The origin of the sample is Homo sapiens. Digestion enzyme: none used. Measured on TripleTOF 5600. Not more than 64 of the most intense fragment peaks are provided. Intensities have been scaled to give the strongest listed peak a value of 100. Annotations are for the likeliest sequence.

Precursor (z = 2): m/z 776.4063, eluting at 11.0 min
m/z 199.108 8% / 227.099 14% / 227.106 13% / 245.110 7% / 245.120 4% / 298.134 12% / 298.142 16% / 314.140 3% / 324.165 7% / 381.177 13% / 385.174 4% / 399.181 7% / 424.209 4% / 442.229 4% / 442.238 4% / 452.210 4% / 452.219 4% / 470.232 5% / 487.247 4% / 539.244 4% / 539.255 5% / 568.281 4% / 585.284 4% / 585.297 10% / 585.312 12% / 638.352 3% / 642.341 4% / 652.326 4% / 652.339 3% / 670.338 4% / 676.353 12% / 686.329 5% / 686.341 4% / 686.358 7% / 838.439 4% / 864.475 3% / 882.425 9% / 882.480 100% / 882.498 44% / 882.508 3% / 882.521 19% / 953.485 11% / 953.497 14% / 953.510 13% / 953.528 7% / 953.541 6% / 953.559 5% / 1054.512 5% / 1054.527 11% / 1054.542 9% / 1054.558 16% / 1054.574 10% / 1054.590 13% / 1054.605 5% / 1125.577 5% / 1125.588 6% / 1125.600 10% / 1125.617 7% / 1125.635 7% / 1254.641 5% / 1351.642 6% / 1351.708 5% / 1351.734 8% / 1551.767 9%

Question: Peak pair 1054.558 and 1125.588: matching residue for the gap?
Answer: The separation is 71.030, consistent with alanine (A) at residue mass 71.037.

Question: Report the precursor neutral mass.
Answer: 1550.798 Da; that is (m/z − 1.00728) times 2.

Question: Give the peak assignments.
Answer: 245.110 (y2 +PE), 585.297 (y5 +PSR), 686.341 (y6 +T), 882.480 (y8 +PV), 953.510 (y9 +A), 1054.558 (y10 +T), 1125.588 (y11 +A), 1254.641 (y12 +E), 1351.708 (y13 +P), 676.353 (y13 2+), 670.338 (b7), 227.106 (y2-H2O), 470.232 (y4-H2O), 568.281 (y5-NH3), 652.326 (b7-H2O), 298.142 (int PEA), 385.174 (int SPEA)

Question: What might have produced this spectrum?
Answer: LSPEATAPVTPSRPE
Confidence: 99%